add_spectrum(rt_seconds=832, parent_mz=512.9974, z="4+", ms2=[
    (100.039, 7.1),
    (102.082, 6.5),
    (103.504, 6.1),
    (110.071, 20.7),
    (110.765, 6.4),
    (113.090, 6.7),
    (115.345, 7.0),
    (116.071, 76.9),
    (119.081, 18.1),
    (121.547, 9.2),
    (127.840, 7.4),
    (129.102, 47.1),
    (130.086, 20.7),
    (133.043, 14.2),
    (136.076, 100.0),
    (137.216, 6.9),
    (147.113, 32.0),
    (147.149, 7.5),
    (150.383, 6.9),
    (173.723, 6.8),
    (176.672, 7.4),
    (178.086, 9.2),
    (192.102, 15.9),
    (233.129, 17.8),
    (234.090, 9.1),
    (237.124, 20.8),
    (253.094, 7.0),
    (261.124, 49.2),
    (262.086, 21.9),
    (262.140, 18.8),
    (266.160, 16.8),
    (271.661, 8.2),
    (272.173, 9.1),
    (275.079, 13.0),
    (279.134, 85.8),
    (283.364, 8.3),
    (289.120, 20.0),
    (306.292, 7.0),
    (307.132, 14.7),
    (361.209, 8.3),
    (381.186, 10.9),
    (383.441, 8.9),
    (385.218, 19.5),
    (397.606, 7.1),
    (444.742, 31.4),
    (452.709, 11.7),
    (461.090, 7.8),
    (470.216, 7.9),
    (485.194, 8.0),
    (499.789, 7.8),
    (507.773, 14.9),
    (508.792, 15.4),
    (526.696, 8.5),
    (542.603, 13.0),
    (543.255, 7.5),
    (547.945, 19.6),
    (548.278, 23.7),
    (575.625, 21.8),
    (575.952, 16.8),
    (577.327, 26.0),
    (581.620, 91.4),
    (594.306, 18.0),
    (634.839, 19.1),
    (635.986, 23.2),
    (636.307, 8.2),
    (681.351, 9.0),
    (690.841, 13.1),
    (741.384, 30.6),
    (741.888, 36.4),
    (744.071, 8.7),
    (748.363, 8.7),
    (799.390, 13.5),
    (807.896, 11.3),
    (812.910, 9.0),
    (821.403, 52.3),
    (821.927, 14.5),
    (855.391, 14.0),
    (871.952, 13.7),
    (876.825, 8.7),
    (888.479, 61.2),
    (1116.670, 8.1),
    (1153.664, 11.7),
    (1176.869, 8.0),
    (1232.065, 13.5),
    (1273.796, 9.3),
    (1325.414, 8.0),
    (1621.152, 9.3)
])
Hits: {"[Acetyl]-TYTC[Carbamidomethyl]NVDHKPSNTKVDK": "confident, 99%"}
Elemental formula: C86H137N25O31S
Monoisotopic mass: 2047.9633 Da
Share of listed intensity explained: 61%
Bonds covered: 11 of 16
Neutral mass: 2047.960 Da
Ions assigned: {"110.071": "imm H", "116.071": "a1", "129.102": "y1-H2O", "130.086": "y1-NH3", "133.043": "imm C(cam)", "136.076": "imm Y", "147.113": "y1", "234.090": "int. TC[Carbamidomethyl]-CO", "253.094": "int. DH", "262.086": "int. TC[Carbamidomethyl]", "262.140": "y2", "266.160": "int. HK", "279.134": "a2", "289.120": "b2-H2O", "307.132": "b2", "361.209": "y3", "381.186": "int. DHK", "385.218": "y10³⁺", "444.742": "y8²⁺", "499.789": "y9-H2O²⁺", "508.792": "y9²⁺", "547.945": "y14³⁺", "548.278": "y14³⁺ iso1", "577.327": "y10²⁺", "581.620": "y15³⁺", "634.839": "y11²⁺", "635.986": "y16³⁺", "741.384": "y13²⁺", "741.888": "y13²⁺ iso1", "821.403": "y14²⁺", "888.479": "y8"}

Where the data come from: Source organism: Homo sapiens. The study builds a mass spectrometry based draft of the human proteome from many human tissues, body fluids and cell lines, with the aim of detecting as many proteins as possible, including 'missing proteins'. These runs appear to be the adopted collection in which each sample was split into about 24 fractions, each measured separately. Fragmentation was done with HCD.